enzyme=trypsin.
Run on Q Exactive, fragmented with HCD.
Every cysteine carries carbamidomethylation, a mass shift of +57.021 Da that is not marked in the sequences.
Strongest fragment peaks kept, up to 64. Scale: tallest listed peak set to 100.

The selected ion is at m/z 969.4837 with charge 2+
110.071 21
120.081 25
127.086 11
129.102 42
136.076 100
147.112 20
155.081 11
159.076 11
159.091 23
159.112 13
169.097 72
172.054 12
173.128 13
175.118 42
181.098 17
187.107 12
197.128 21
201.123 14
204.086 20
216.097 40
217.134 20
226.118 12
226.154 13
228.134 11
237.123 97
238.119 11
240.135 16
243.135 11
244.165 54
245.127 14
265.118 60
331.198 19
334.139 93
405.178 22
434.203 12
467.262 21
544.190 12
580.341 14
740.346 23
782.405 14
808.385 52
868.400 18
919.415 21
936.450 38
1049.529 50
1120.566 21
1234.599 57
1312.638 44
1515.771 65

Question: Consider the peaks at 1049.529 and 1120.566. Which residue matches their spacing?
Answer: The observed gap, 71.037, agrees with the residue mass of alanine (A), 71.037.

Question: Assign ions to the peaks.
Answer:
| m/z | ion |
|---|---|
| 147.112 | y1 +K |
| 244.165 | y2 +P |
| 331.198 | y3 +S |
| 808.385 | y8 |
| 936.450 | y9 +Q |
| 1049.529 | y10 +I |
| 1120.566 | y11 +A |
| 1234.599 | y12 +N |
| 1515.771 | y15 +PAI |
| 265.118 | b2 +TY |
| 129.102 | y1-H2O |
| 226.154 | y2-H2O |
| 919.415 | y9-NH3 |
| 334.139 | b3-H2O |
| 405.178 | b4-H2O |
| 237.123 | a2 |
| 159.076 | int. SA |
| 169.097 | int. AP |
| 228.134 | int. IN |
| 240.135 | int. APA |
| 467.262 | int. PAINA |
| 120.081 | immonium F |
| 136.076 | immonium Y |

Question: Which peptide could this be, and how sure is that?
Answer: TYSAPAINAIQGGSFESPK
Est. probability: 0.99

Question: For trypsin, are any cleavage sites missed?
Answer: Missed sites: 0.

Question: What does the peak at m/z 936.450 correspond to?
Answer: That peak, m/z 936.450, is y9: the last 9 residues (QGGSFESPK), charge 1+.

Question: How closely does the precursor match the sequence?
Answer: Calculated m/z: 969.4838; error: -0.1 ppm.

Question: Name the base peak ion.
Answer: Ion: immonium Y. m/z: 136.076. Corresponds to the immonium ion of tyrosine.